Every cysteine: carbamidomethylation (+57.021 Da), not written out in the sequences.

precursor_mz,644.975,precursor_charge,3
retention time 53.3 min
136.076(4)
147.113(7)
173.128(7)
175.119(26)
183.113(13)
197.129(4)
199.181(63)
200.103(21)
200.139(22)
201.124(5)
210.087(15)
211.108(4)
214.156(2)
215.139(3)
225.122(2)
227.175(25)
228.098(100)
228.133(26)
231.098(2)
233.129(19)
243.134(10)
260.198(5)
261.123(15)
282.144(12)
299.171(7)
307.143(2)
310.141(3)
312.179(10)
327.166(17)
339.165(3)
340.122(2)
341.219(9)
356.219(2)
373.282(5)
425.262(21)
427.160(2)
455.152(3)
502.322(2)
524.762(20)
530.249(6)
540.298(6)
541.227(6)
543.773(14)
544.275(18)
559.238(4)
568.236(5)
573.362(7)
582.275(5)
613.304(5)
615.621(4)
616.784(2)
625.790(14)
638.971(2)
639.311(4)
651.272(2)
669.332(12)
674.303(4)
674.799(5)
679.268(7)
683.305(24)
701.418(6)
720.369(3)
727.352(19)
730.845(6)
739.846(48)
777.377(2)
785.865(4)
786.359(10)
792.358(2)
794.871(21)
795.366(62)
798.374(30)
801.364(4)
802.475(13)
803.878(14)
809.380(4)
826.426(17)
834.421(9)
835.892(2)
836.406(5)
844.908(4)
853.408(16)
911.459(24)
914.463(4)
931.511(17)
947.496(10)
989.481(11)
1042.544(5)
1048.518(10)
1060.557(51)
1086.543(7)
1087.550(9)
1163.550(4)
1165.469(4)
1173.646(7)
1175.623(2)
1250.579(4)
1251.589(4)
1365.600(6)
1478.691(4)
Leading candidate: (+27.99)-AQVQLDSDHLEEDIHR (80%)
Precursor neutral mass: 1931.903 Da
Assigned peaks:
175.119 → y_1
200.103 → a_2
200.139 → internal QV-CO
210.087 → b_2-H2O
215.139 → internal LE-CO
225.122 → internal LE-H2O
228.098 → b_2
228.133 → internal QV
243.134 → internal LE
299.171 → a_3
310.141 → b_3-NH3
312.179 → y_2
327.166 → b_3
340.122 → internal SDH
341.219 → internal VQL
425.262 → y_3
455.152 → internal DSDH
524.762 → y_8 2+
582.275 → y_9 2+
616.784 → y_10-H2O 2+
625.790 → y_10 2+
638.971 → precursor-H2O 3+
669.332 → y_5
674.303 → y_11-H2O 2+
674.799 → y_11-NH3 2+
683.305 → y_11 2+
730.845 → y_12-H2O 2+
739.846 → y_12 2+
794.871 → y_13-H2O 2+
795.366 → y_13-NH3 2+
798.374 → y_6
803.878 → y_13 2+
853.408 → y_14 2+
911.459 → y_7
1048.518 → y_8
1163.550 → y_9
1250.579 → y_10
1251.589 → y_10 isotope
1365.600 → y_11
1478.691 → y_12

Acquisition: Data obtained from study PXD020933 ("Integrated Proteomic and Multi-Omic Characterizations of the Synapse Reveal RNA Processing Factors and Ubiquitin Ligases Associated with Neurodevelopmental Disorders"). The study covers Homo sapiens and Mus musculus. Proteins were cut into peptides with trypsin. Peptides were fragmented with HCD and the spectra were recorded on Q Exactive.